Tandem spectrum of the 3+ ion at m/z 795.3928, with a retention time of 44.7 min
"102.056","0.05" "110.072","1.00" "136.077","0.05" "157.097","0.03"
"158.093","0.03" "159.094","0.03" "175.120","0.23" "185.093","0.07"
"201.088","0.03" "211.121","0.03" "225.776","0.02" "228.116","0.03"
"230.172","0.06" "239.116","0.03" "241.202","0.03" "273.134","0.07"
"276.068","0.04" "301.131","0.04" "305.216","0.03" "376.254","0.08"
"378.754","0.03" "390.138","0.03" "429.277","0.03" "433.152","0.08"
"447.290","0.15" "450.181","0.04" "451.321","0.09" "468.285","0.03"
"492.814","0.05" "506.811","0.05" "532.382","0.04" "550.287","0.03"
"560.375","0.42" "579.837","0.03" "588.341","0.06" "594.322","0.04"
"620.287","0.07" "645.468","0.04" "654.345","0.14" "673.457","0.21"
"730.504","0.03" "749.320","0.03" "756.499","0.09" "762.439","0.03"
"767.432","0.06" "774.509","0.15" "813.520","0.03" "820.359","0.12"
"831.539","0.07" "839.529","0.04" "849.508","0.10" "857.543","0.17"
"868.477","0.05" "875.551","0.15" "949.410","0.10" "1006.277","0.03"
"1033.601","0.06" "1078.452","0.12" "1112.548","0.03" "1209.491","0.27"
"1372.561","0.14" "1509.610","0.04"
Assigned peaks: 175.120 -> y1; 450.181 -> y3; 620.287 -> y5; 749.320 -> y6; 820.359 -> y7; 949.410 -> y8; 1078.452 -> y9; 1209.491 -> y10; 1372.561 -> y11; 1509.610 -> y12; 376.254 -> b1; 447.290 -> b2; 560.375 -> b3; 673.457 -> b4; 774.509 -> b5; 875.551 -> b6; 506.811 -> b7 2+; 588.341 -> b8 2+; 158.093 -> y1-NH3; 433.152 -> y3-NH3; 429.277 -> b2-H2O; 756.499 -> b5-H2O; 857.543 -> b6-H2O; 532.382 -> a3; 645.468 -> a4; 201.088 -> internal EA; 211.121 -> internal TH-CO; 239.116 -> internal TH; 273.134 -> internal HY-CO; 276.068 -> internal C(cam)D; 301.131 -> internal HY; 102.056 -> imm E; 110.072 -> imm H; 136.077 -> imm Y; 305.216 -> cleaved tag
Hits:
#1 (tmtpro)-AALLTTHYMEEAEAVC(cam)DR, 0.99
Formula: C95[13C]7H163N25[15N]2O34S2 | Monoisotopic mass: 2383.1473 Da | Cleavages seen: 15 of 17 | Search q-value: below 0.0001 | Source protein: Cholesterol transporter ABCA5 (Abca5, Q8K448) | Location: 1485-1502 | Protein's organism: Mus musculus | Neutral mass: 2383.157 Da

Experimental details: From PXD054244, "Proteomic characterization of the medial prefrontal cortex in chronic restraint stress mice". Source species: Mus musculus. Conditions of this sample: material: medial prefrontal cortex. The protease here was trypsin. The measurements were made on Orbitrap Fusion Lumos.